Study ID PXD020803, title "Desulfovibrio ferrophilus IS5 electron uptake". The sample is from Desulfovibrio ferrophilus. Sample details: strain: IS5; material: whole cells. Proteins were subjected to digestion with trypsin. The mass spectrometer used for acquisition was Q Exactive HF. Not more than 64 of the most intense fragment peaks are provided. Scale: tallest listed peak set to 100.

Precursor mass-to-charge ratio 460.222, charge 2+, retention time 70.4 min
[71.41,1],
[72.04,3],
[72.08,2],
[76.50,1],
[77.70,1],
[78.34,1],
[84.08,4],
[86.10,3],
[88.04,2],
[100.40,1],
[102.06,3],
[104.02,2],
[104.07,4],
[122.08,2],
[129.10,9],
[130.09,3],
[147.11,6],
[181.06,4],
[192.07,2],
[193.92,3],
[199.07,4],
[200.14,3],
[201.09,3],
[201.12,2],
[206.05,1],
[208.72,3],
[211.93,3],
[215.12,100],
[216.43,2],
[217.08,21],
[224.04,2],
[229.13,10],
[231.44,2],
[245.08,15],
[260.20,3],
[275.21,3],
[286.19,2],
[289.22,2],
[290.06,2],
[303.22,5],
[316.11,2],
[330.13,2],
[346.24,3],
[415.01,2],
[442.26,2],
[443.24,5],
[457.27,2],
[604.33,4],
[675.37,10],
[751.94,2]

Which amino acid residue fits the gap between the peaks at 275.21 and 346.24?
The two peaks differ by 71.03; this matches alanine (A), residue mass 71.04.

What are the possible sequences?
DEAEEAKK
Reliability: 0.98
Could also be: n/a

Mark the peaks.
K-17 immonium (84.08), a1 (88.04), E immonium (102.06), y1-18 (129.10), y1-17 (130.09), y1 (147.11), a2 (217.08), b2 (245.08), y2 (275.21), b3 (316.11), internal EAE (330.13), y3 (346.24), y4-18 (457.27), y5 (604.33), y6 (675.37)

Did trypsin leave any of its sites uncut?
1, C-terminal to K7.

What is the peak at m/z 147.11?
m/z 147.11 is labelled y1, which refers to the last residue (K), charge 1+.